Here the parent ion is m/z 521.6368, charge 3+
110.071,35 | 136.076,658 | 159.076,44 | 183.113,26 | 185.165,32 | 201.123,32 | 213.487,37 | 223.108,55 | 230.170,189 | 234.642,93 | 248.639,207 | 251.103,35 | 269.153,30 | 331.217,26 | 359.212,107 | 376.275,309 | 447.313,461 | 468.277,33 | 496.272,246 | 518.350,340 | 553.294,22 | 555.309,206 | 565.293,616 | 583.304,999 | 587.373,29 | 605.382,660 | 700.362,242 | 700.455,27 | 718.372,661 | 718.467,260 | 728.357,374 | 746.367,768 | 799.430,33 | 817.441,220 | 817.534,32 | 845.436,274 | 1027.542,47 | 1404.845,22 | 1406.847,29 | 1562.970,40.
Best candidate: [TMT6plex]-EHSYVLSAAK[TMT6plex] (firm, 99%)
Calculated mass: 1561.8870 Da
Precursor error: +1.0 ppm
Matched intensity: 93%
Bond coverage: 9 of 9
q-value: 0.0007
Protein match: Zinc finger protein 185 (ZNF185, O15231)
Residues: 192-201
Taxon: Homo sapiens
Neutral mass: 1561.889 Da
Marked peaks:
583.304 → b3
746.367 → b4
718.372 → a4
605.382 → y4
136.076 → immonium Y
565.293 → b3-H2O
447.313 → y2
728.357 → b4-H2O
518.350 → y3
376.275 → y1
845.436 → b5
718.467 → y5
496.272 → b2
817.441 → a5
248.639 → b2 2+
555.309 → a3
230.170 → intact tag
359.212 → b1
223.108 → internal SY-CO
1027.542 → b7-H2O
159.076 → internal SA
110.071 → immonium H
251.103 → internal SY
468.277 → a2
201.123 → internal LS
817.534 → y6
587.373 → y4-H2O
700.455 → y5-H2O
183.113 → internal LS-H2O
331.217 → a1

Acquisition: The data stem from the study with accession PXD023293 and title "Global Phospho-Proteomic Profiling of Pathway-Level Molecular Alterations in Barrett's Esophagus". The sample analysed here came from Homo sapiens. Enzyme: trypsin. MS instrument: Q Exactive HF-X. Fragments with a clear isotope pattern were recalculated as singly charged ions.